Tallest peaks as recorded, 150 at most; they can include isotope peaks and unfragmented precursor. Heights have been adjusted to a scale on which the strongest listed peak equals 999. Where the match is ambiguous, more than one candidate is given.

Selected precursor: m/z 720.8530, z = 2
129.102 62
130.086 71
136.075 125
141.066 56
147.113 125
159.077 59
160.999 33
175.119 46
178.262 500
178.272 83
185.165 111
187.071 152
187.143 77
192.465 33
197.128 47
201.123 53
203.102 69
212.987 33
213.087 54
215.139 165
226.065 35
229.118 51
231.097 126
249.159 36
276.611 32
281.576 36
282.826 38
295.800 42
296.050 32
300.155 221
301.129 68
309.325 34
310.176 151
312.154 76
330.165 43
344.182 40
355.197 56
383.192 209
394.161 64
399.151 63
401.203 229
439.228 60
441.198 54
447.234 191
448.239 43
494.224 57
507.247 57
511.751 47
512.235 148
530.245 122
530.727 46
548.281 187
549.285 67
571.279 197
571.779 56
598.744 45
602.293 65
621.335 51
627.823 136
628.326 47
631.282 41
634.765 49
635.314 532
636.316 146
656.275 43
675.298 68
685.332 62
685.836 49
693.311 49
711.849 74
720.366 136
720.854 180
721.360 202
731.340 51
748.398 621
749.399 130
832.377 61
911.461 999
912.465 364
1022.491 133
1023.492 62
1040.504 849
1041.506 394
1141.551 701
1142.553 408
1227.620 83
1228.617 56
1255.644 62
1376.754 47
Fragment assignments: 911.461 y8, 1040.504 b9, 1141.551 y10, 1142.553 y10 iso1, 1041.506 b9 iso1, 912.465 y8 iso1, 401.203 y4, 300.155 b3, 383.192 y4-H2O, 721.360 parent(2+) iso1, 720.854 parent(2+), 215.139 int(TI), 512.235 b5-H2O, 1022.491 b9-H2O, 231.097 int(ET), 530.245 b5, 187.143 int(TI-CO), 711.849 parent-H2O(2+), 203.102 y2, 301.129 int(WN), 1023.492 b9-H2O iso1, 213.087 int(ET-H2O), 201.123 a2, 229.118 b2, 197.128 int(TI-H2O), 344.182 int(ETI)
Candidate peptides:
#1 DLAETIPWNPTPS	possible
Observed mass: 1439.691 Da

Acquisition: Sample details: organism: Papio (baboon). Proteolysis was carried out with trypsin. Fragmentation by HCD; spectra measured on Orbitrap Fusion Lumos.